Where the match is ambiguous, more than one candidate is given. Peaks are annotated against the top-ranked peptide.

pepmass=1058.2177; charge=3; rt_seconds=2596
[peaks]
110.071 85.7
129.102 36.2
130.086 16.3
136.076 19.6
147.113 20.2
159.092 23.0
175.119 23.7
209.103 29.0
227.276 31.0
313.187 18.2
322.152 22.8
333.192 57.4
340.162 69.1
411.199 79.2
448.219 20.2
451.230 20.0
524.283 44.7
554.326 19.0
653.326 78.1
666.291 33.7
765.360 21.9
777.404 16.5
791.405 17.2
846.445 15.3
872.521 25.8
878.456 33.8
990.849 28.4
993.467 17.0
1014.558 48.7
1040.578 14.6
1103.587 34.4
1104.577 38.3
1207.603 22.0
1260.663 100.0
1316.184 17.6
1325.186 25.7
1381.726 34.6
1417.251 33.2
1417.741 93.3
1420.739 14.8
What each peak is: y1 +K at 147.11, y2 +W at 333.19, y3 +D at 448.22, y5 +SM at 666.29, y6 +V at 765.36, y8 +EV at 993.47, y10 +TI at 1207.60, y12 +PI at 1417.74, y19++ at 1104.58, y22++ +PSK at 1260.66, y23++ +E at 1325.19, y24++ +L at 1381.73, y25++ +A at 1417.25, y26+++ +H at 990.85, b3 +TTH at 340.16, b4 +A at 411.20, b5 +L at 524.28, b6 +E at 653.33, b16++ at 878.46, b26++ at 1420.74, y1-H2O at 129.10, y1-NH3 at 130.09, y23-H2O++ at 1316.18, b3-H2O at 322.15, int HA at 209.10, int PSK at 313.19, int HALE at 451.23, imm(H) at 110.07, imm(W) at 159.09
Top hit: TTHALEPSKPLAHDEKPITIEVVSMDWK, 90%
Modifications: none; Matched intensity: 81%; Cleavages seen: 14 of 27; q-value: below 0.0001; Precursor neutral mass: 3171.631 Da

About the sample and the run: Digestion of the proteins employed trypsin. The peptide ions were fragmented by HCD.